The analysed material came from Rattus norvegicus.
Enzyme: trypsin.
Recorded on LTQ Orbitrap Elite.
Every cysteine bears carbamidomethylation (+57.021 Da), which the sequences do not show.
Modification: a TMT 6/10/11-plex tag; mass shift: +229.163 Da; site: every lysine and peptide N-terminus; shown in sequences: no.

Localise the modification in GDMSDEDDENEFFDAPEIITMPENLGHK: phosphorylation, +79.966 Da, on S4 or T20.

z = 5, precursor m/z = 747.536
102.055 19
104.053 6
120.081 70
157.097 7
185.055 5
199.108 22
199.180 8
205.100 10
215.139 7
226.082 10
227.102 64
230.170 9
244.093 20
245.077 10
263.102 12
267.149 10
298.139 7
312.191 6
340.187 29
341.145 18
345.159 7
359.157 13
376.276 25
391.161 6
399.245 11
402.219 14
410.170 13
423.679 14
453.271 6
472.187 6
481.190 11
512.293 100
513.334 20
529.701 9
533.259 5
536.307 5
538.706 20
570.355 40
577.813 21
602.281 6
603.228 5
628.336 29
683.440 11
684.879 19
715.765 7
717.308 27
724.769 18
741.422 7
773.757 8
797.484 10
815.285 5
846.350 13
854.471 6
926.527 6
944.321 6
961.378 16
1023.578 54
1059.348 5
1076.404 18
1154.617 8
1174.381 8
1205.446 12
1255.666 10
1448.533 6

The assignment to S4 agrees with y9 2+ at 628.336, y10 2+ at 684.879 and y9 at 1255.666, while the assignment to T20 does not. Modified at S4: GDMS[Phospho]DEDDENEFFDAPEIITMPENLGHK.

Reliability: 0.99
Assigned peaks: y7 2+ (512.293) | immonium F (120.081) | internal-PE (227.102) | y7 (1023.578) | y3 (570.355) | internal-PEI (340.187) | y9 2+ (628.336) | b5-H3PO4 (717.308) | y1 (376.276) | internal-PE-CO (199.108) | y8 2+ (577.813) | y2 (513.334) | internal-EN (244.093) | y10 2+ (684.879) | immonium E (102.055) | internal-PEN (341.145) | b8-H3PO4 (1076.404) | b7-H3PO4 (961.378) | b2 (402.219) | b6-H3PO4 (846.350) | internal-FFD (410.170) | b9-H3PO4 (1205.446) | internal-FD (263.102) | y4 (683.440) | y5 2+ (399.245) | internal-DE (245.077) | y5 (797.484) | y9 (1255.666) | internal-EN-H2O (226.082) | cleaved tag (230.170) | b8 (1174.381) | y8 (1154.617) | internal-IT (215.139) | internal-APE (298.139) | y11 2+ (741.422) | immonium M (104.053) | internal-PEII (453.271) | b6 (944.321) | b4-H3PO4 (602.281) | internal-MPEN (472.187) | y6 (926.527) | y13 2+ (854.471) | internal-NEF (391.161) | b11-H3PO4 (1448.533) | b7 (1059.348) | b5 (815.285) | b3 (533.259)